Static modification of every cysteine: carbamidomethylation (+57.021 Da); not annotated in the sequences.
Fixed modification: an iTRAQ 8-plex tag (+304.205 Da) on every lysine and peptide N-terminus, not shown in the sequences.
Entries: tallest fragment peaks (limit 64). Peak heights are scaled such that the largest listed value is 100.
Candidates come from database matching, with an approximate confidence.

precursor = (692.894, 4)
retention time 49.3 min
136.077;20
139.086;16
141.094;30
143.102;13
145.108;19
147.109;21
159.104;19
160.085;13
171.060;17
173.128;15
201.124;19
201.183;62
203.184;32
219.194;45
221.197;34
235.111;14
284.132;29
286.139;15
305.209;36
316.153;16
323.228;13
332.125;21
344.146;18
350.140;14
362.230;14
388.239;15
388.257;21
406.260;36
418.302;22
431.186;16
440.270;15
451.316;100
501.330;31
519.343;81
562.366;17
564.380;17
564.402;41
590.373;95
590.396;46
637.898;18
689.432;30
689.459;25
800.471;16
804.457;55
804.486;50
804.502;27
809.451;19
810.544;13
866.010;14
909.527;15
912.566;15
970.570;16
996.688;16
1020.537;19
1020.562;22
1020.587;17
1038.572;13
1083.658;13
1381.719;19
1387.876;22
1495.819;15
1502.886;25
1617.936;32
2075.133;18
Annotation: y1 +K = 451.316, y2 +I = 564.402, y3 +K = 996.688, y5++ +YD = 637.898, y6 +I = 1387.876, y7 +D = 1502.886, y8 +D = 1617.936, y9++ +L = 866.010, y10++ +S = 909.527, b1 +T = 406.260, b2 +I = 519.343, b3 +A = 590.373, b4 +V = 689.459, b5 +D = 804.486, b7 +FS = 1038.572, b10 +LDD = 1381.719, y8-H2O++ = 800.471, b2-H2O = 501.330, b7-H2O = 1020.562, internal SL-CO = 173.128, internal SL = 201.124, internal AVD = 286.139, internal SLD = 316.153, internal LDD = 344.146, immonium Y = 136.077
Sequence: TIAVDFSLDDIYDKIK
Certainty: 0.99
Formula: C106[13C]21H206N27[15N]3O37 | Explained intensity: 47% | From protein: Very-long-chain 3-oxoacyl-CoA reductase (Hsd17b12, O70503) | Species: Mus musculus

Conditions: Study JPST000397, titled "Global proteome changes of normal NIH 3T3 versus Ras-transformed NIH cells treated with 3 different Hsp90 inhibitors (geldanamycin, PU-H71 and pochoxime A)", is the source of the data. The analysed material came from Mus musculus. Recorded for this sample: material: cultured fibroblast cells; time: 24 h treatment; medium: DMEM with 10% fetal bovine serum; mixed in run: normal NIH-3T3 and Ras-transformed NIH-3T3 cells treated with vehicle (DMSO), geldanamycin, PU-H71 or pochoxime A. Proteins were subjected to digestion with trypsin. The experiment used TripleTOF 5600 as its mass spectrometer.